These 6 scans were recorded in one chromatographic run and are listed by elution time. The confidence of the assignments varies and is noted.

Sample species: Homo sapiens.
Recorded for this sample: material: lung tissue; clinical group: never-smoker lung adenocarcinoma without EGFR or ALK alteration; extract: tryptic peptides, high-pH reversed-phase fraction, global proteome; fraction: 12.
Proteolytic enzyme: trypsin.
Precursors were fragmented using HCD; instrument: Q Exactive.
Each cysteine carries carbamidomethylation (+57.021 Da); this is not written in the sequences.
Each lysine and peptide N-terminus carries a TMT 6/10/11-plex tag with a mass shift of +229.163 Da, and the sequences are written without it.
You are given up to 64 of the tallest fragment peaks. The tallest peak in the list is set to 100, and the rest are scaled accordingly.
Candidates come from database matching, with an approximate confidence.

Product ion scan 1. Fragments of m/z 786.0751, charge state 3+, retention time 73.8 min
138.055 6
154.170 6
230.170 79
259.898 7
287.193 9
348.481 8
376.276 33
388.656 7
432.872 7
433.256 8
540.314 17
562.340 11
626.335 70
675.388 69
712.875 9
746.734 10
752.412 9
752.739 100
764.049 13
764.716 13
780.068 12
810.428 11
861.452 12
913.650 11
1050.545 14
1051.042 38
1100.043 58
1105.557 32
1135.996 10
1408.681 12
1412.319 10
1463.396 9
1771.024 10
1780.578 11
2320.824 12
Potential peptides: unidentified

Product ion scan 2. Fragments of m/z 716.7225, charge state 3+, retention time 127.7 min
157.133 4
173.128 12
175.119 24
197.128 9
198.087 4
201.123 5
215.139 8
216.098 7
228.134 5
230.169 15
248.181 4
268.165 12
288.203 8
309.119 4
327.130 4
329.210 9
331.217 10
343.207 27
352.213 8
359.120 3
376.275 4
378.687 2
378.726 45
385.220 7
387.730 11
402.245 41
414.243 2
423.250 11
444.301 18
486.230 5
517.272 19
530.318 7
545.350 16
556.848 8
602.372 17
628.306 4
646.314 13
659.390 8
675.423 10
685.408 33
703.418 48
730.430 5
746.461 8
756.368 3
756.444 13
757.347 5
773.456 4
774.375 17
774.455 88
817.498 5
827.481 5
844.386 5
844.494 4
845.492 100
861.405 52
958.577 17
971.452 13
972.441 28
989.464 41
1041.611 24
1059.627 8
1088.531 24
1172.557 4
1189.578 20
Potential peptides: none found

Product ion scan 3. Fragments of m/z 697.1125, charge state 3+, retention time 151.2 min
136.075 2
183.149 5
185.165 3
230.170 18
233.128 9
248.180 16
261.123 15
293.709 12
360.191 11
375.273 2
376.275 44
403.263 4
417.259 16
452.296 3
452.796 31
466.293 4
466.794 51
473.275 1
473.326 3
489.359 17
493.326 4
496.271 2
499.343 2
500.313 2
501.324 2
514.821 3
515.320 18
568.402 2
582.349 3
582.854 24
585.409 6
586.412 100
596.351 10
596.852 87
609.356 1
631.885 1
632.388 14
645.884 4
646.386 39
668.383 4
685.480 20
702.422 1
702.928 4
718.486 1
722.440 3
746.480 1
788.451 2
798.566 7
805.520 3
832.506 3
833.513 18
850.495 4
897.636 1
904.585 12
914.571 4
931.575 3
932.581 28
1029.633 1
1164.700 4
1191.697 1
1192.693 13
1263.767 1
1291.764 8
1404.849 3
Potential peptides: no peptide assigned

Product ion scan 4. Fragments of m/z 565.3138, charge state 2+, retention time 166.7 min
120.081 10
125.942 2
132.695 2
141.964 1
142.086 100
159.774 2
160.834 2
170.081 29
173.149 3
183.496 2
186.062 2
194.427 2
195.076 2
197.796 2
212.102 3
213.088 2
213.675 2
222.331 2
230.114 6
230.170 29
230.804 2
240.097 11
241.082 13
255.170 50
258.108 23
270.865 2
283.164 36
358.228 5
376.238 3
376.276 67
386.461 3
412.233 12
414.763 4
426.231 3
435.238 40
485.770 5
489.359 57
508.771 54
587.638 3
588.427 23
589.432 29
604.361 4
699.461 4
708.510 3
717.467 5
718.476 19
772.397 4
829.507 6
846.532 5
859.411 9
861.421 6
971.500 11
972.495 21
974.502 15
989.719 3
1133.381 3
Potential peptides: no reliable match

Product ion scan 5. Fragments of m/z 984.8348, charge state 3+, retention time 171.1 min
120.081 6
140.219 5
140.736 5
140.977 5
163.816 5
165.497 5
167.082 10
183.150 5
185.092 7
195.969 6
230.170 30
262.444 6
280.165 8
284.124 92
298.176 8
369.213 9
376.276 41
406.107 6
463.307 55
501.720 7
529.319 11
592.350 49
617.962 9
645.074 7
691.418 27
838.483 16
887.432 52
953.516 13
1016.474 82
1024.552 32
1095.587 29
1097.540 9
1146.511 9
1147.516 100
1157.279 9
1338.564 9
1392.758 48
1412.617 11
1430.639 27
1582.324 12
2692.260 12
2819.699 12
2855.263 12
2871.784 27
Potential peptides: no peptide assigned

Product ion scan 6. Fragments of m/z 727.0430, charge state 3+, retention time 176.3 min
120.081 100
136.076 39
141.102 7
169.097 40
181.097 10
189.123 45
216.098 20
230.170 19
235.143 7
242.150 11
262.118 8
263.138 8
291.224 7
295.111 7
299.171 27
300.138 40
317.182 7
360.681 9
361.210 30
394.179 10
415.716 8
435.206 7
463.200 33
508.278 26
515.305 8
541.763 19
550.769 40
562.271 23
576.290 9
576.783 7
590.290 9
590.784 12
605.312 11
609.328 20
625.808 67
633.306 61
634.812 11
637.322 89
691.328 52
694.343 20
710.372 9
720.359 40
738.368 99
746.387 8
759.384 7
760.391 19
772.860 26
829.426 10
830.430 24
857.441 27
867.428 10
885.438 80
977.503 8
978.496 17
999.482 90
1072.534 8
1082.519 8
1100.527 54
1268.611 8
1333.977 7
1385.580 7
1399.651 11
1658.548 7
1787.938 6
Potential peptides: no confident match